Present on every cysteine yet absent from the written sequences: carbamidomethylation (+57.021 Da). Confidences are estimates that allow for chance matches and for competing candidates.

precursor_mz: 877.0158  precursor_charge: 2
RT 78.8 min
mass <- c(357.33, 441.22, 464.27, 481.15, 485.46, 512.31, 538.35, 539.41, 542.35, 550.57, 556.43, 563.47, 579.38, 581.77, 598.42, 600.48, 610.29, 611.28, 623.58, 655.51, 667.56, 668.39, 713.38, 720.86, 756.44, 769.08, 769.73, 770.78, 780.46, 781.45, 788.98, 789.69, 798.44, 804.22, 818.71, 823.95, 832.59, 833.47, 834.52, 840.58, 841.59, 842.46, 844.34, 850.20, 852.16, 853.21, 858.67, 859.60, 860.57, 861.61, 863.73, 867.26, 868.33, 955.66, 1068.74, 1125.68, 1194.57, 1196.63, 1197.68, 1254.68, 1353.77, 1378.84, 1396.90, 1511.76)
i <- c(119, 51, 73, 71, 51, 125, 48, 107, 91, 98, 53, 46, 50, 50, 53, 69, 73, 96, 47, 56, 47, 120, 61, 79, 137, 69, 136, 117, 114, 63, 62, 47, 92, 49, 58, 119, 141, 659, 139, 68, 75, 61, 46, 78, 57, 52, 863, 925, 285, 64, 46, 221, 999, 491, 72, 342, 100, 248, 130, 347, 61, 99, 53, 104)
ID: QIASVEGISVNLGKPIK - 0.99
Mods: none
Monoisotopic mass: 1752.0145 Da
Error: +1.4 ppm
Backbone bonds with an ion: 12 of 16
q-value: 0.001
Source protein: ADP-ribosylation factor-binding protein GGA1 (GGA1, Q06336)
Identified fragments: 357.33 [y3] | 481.15 [b5-H2O] | 485.46 [y4] | 542.35 [y5] | 563.47 [y11++] | 600.48 [a6] | 610.29 [b6-H2O] | 611.28 [b6-NH3] | 655.51 [y6] | 668.39 [b7-NH3] | 720.86 [y14++] | 756.44 [y15++] | 769.73 [y7] | 780.46 [b8-H2O] | 798.44 [b8] | 955.66 [y9] | 1068.74 [y10] | 1125.68 [y11] | 1194.57 [b12-NH3] | 1254.68 [y12] | 1353.77 [y13] | 1378.84 [b14-H2O] | 1396.90 [b14] | 1511.76 [y15]

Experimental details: Taxonomy: Saccharomyces cerevisiae. Conditions of this sample: run type: fraction series; material: daughter cells; time: one synchronized cell cycle from virgin G1 cells; fraction: 22. Proteins were proteolysed with trypsin. The spectra were recorded on LTQ Orbitrap. Fragment masses are of low resolution, good to about 0.5 m/z.